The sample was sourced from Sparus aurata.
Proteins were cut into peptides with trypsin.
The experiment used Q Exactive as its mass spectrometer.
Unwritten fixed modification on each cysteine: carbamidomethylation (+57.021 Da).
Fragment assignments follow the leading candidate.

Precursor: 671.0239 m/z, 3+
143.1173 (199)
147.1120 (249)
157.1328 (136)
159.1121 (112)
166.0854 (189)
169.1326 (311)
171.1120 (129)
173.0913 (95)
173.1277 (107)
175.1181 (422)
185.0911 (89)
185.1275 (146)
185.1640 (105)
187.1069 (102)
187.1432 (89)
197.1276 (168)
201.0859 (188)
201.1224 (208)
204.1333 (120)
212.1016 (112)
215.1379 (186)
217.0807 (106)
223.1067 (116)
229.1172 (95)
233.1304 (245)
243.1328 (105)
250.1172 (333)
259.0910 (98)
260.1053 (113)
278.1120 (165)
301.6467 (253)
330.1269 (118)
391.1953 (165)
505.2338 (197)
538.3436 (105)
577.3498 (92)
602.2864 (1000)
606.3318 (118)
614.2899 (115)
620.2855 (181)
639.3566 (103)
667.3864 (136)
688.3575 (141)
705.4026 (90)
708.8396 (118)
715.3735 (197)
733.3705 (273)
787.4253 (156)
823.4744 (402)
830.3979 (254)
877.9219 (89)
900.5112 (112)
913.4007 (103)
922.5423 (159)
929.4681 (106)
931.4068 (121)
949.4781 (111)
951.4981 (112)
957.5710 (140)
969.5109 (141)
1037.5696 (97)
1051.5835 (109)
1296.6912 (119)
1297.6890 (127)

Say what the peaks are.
{"y1": 175.1181, "a2": 250.1172, "b2": 278.1120, "y6²⁺": 301.6467, "b3": 391.1953, "y5": 505.2338, "y6": 602.2864, "y7": 715.3735, "y8": 830.3979, "y9": 929.4681, "b8-H2O": 951.4981, "b8": 969.5109, "b11": 1296.6912, "b11 13C": 1297.6890}

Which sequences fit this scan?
{"NYLLQHVTIVDLPGTGDR": "high"}
Probable co-eluting peptide: TFEHVTSEIGAEEAEEVGVEHLLR, 4+, precursor 671.08. Ions: y4 538.3436, b5 614.2899, y5 667.3864, y7 823.4744, y8 922.5423, b8 931.4068, y9 1051.5835